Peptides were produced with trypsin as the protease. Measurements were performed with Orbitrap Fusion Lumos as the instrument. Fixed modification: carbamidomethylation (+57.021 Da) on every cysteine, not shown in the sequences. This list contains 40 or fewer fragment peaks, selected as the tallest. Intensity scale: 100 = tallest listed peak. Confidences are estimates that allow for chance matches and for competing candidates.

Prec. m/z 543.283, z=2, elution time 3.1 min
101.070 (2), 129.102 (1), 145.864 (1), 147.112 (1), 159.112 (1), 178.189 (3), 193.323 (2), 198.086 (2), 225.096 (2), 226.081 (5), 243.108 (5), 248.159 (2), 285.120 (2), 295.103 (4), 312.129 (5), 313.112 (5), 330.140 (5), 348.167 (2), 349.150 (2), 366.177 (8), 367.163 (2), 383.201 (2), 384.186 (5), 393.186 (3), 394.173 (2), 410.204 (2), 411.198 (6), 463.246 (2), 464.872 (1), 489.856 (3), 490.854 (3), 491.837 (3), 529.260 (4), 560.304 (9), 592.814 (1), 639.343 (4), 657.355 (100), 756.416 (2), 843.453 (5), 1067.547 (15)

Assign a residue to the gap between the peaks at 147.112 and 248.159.
Measured gap 101.047 versus residue mass 101.048: a match to threonine (T).

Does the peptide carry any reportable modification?
None.

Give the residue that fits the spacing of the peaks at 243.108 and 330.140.
It works out to 87.032, which fits serine (S) (residue mass 87.032).

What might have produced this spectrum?
QNSVPPSQTK
Confidence in the match: very high, 99%
Alternative assignments: nothing close

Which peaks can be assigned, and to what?
101.07 is a1 | 129.10 is y1-H2O | 147.11 is y1 | 225.10 is b2-H2O | 226.08 is b2-NH3 | 243.11 is b2 | 248.16 is y2 | 312.13 is b3-H2O | 313.11 is b3-NH3 | 330.14 is b3 | 410.20 is int. PPSQ | 411.20 is b4-H2O | 463.25 is y4 | 560.30 is y5 | 639.34 is y6-H2O | 657.36 is y6 | 756.42 is y7 | 843.45 is y8

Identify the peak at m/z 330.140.
Assignment for m/z 330.140: b3, i.e. the first 3 residues (QNS), charge 1+.